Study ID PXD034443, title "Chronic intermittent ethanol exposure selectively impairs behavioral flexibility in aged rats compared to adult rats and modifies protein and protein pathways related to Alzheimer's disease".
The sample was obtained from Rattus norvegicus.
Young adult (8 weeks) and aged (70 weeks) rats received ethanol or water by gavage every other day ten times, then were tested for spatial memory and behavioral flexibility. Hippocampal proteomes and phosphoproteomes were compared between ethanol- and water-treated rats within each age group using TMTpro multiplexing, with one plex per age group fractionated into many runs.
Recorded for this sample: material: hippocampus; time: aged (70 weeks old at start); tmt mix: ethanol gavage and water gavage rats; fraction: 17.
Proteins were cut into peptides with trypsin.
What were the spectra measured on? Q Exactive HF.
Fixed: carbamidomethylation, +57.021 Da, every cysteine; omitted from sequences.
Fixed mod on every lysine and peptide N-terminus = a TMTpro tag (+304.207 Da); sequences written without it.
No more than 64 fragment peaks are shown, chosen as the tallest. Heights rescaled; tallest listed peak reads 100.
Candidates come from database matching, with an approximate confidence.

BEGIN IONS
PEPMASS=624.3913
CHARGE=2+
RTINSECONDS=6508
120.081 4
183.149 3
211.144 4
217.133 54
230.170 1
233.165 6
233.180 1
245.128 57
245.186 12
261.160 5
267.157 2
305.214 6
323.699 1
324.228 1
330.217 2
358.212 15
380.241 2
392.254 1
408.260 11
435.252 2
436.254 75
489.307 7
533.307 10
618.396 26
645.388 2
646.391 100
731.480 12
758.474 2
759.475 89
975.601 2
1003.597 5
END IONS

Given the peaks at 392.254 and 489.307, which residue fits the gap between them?
The observed gap, 97.053, agrees with the residue mass of proline (P), 97.053.

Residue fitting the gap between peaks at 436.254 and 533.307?
Peak-to-peak difference 97.053; matches proline (P), residue mass 97.053.

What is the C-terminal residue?
L/I = leucine or isoleucine.

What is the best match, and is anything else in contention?
MPIIPFLL, probability 99%

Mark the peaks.
- 245.186: y2 +LL
- 392.254: y3 +F
- 489.307: y4 +P
- 436.254: b1 +M
- 533.307: b2 +P
- 646.391: b3 +I
- 759.475: b4 +I
- 1003.597: b6 +PF
- 408.260: a1
- 618.396: a3
- 731.480: a4
- 975.601: a6
- 183.149: int PI-CO
- 211.144: int PI
- 217.133: int PF-CO
- 233.165: int FL-CO
- 245.128: int PF
- 261.160: int FL
- 324.228: int PII
- 358.212: int IPF
- 120.081: F immonium
- 305.214: intact tag

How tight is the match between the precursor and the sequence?
The mass error is -0.3 ppm, as the calculated m/z is 624.3915.

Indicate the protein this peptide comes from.
Very-long-chain enoyl-CoA reductase (Tecr, Q64232), residues 301 to 308.

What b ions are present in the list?
b1, b2, b3, b4 and b6.